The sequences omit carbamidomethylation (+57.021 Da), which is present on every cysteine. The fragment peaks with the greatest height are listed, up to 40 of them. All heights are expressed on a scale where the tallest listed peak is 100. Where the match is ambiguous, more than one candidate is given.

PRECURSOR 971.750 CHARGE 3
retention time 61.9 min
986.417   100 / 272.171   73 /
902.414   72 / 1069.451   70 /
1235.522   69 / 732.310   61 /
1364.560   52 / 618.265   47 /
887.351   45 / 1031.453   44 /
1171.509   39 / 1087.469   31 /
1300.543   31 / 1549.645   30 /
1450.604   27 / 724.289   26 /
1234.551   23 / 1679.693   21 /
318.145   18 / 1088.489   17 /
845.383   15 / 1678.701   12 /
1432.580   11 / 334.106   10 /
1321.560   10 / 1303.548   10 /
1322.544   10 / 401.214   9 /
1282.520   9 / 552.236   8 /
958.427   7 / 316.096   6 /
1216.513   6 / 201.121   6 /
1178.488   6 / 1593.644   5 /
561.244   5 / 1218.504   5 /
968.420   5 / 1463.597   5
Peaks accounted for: 272.17 (y2 +PR), 401.21 (y3 +E), 561.24 (y4 +C), 618.27 (y5 +G), 732.31 (y6 +N), 845.38 (y7 +L), 902.41 (y8 +G), 1031.45 (y9 +E), 1178.49 (y10 +M(+15.99)), 1235.52 (y11 +G), 1364.56 (y12 +E), 1679.69 (y15 +SEV), 1303.55 (y23^2+), 552.24 (b5), 724.29 (b7 +GD), 887.35 (b8 +Y), 986.42 (b9 +V), 1087.47 (b10 +T), 1234.55 (b11 +F), 1321.56 (b12 +S), 1450.60 (b13 +E), 1678.70 (b15 +VE), 1171.51 (y11-64), 1218.50 (y11-17), 968.42 (b9-18), 1069.45 (b10-18), 1216.51 (b11-18), 1432.58 (b13-18), 958.43 (a9), 201.12 (internal VT), 316.10 (internal EGM(+15.99)-18), 334.11 (internal EGM(+15.99))
Peptide: HGLEDGDYVTFSEVEGM(+15.99)EGLNGCEPR
Reliability: 99%
Mods: oxidation on M17
Chemical formula: C121H181N33O47S2
Explained intensity: 88%
Bond coverage: 20 of 25
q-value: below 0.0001
Protein: Ubiquitin-activating enzyme E1 1 (SMACR_01774, A0A8S9A3E3)
Neutral mass: 2912.228 Da

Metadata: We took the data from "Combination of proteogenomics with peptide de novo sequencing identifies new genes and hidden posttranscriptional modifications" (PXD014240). In terms of species, the sample is from Sordaria macrospora. The sample: strain: R19027 (wild type); genotype: wild type; genome: PRJNA391581; material: mycelium; time: 7 days; medium: BMM liquid medium; method: trypsin digestion, pH 8. Peptides were generated by digestion with trypsin.